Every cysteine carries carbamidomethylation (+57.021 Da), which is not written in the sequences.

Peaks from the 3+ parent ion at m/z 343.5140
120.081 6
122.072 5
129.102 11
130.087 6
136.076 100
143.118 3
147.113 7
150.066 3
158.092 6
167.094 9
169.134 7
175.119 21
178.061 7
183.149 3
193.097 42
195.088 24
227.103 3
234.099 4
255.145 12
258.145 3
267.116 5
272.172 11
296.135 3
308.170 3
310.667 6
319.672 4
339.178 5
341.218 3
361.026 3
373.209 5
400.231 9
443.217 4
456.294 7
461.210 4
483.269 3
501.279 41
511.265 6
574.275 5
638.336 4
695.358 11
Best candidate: GYIGHTQPR
Match confidence: 99%
Mods: none | Error: +0.2 ppm | Intensity explained: 74% | Bond coverage: 6 of 8 | Source protein: RNA helicase (hrpA, B4ETS2) | Position in protein: 119-127 | Precursor neutral mass: 1027.520 Da
Ion assignments:
136.076: Y immonium
158.092: y1-NH3
167.094: internal GH-CO
175.119: y1
193.097: a2
195.088: internal GH
255.145: y2-NH3
272.172: y2
296.135: internal GHT
308.170: internal IGH
310.667: y5-H2O++
319.672: y5++
339.178: y6-H2O++
400.231: y3
483.269: y4-H2O
501.279: y4
638.336: y5
695.358: y6

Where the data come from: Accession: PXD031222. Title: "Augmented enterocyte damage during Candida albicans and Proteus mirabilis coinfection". Species listed for the study: Candida albicans and Proteus mirabilis HI4320. Experimental condition: strain: HI4320; medium: KBM cell culture medium; treatment: none (unconditioned medium); time: 5 h. The peptides come from proteins digested with trypsin. Data were collected on Q Exactive HF.